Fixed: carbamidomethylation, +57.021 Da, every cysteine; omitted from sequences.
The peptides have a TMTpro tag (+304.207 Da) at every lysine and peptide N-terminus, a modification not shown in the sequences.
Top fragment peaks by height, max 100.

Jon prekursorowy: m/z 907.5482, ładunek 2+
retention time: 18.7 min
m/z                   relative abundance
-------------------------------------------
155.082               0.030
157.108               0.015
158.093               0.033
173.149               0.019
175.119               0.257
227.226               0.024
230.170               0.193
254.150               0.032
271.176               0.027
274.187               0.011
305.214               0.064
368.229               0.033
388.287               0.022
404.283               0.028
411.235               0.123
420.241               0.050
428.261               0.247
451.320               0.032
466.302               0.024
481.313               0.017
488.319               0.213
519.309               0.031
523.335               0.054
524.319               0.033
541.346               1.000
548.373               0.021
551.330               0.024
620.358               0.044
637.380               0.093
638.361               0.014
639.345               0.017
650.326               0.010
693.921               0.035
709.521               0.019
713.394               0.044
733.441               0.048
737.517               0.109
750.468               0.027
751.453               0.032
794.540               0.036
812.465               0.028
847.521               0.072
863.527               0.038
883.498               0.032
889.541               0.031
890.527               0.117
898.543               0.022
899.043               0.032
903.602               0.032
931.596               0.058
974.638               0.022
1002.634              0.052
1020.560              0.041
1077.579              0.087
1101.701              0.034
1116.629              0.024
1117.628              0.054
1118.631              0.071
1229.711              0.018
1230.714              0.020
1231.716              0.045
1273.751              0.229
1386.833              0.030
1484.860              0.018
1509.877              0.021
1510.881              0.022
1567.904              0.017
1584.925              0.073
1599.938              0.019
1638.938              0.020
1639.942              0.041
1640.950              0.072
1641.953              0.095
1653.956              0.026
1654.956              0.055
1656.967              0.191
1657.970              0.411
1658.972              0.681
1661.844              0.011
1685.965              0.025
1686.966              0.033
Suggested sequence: KGHAVGDIPGVR
Confidence: very strong
Also possible: -
Error: -0.1 ppm | Explained intensity: 48% | Bond coverage: 9 of 11 | Source protein: Small ribosomal subunit protein uS12 (Rps23, P62267) | Protein positions: 108-119
What each peak is: 175.119 [y1] | 274.187 [y2] | 428.261 [y4] | 541.346 [y5] | 713.394 [y7] | 812.465 [y8] | 883.498 [y9] | 1020.560 [y10] | 1077.579 [y11] | 737.517 [b1] | 794.540 [b2] | 931.596 [b3] | 1002.634 [b4] | 1101.701 [b5] | 1273.751 [b7] | 637.380 [b7²⁺] | 1386.833 [b8] | 693.921 [b8²⁺] | 157.108 [y1-H2O] | 158.093 [y1-NH3] | 411.235 [y4-NH3] | 524.319 [y5-NH3] | 638.361 [y6-H2O] | 639.345 [y6-NH3] | 733.441 [b9-H2O²⁺] | 709.521 [a1] | 903.602 [a3] | 974.638 [a4] | 898.543 [p-H2O²⁺] | 899.043 [p-NH3²⁺] | 155.082 [PG internal] | 254.150 [PGV internal] | 305.214 [whole tag]

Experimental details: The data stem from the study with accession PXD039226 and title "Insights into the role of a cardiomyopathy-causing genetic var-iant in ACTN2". This one is from Mus musculus. The sample: strain: C57BL/6J; material: embryonic heart ventricle; time: embryonic day 15.5; multiplexed genotypes: wild type and homozygous Actn2 p.Met228Thr (6 each). Proteolysis: trypsin. The instrument in this experiment was Q Exactive HF.